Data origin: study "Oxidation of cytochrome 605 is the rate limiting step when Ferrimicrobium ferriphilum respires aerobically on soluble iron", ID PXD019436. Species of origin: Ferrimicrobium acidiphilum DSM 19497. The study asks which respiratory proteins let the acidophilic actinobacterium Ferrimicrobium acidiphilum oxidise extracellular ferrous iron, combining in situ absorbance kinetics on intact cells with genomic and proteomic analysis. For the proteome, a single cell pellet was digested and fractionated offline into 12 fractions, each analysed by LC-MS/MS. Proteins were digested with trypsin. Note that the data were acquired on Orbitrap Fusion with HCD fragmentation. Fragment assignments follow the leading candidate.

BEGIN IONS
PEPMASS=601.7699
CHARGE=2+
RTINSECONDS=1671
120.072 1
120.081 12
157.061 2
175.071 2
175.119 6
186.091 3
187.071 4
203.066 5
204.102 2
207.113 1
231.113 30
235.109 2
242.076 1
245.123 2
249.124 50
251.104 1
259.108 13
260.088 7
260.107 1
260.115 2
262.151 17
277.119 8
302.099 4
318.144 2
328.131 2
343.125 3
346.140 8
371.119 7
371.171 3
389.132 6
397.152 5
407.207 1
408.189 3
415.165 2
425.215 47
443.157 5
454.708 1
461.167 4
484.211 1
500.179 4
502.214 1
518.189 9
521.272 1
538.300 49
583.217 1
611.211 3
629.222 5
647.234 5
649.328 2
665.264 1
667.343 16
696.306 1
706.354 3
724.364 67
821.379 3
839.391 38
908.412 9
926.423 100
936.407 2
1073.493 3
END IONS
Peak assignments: 926.423 (y8), 724.364 (y6), 249.124 (a2), 538.300 (y4), 425.215 (y3), 839.391 (y7), 262.151 (y2), 667.343 (y5), 259.108 (b2-H2O), 120.081 (imm F), 518.189 (b5-H2O), 908.412 (y8-H2O), 346.140 (b3-H2O), 277.119 (b2), 260.088 (int SDG), 175.119 (y1), 389.132 (int SDGE), 203.066 (int SD), 647.234 (b6-H2O), 302.099 (int DGE), 461.167 (b4-H2O), 187.071 (int GE), 408.189 (y3-NH3), 1073.493 (y9), 821.379 (y7-H2O), 706.354 (y6-H2O), 649.328 (y5-H2O), 175.071 (int SD-CO), 235.109 (int FS), 245.123 (y2-NH3), 242.076 (int SDG-H2O), 207.113 (int FS-CO), 521.272 (y4-NH3), 454.708 (y8-H2O++), 251.104 (int YS), 407.207 (y3-H2O)
Shortlist:
1) EFSDGEIYSR (almost certain, 99%)
Modified residues: none
Chemical formula: C52H75N13O20
Monoisotopic mass: 1201.5251 Da
Error: +0.1 ppm
Matched intensity: 85%
Bonds covered: 9 of 9
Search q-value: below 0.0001
Protein: Ribose-phosphate pyrophosphokinase (prs, A0A0D8FVT9)
Taxon: Ferrimicrobium acidiphilum
Order taken from the database: none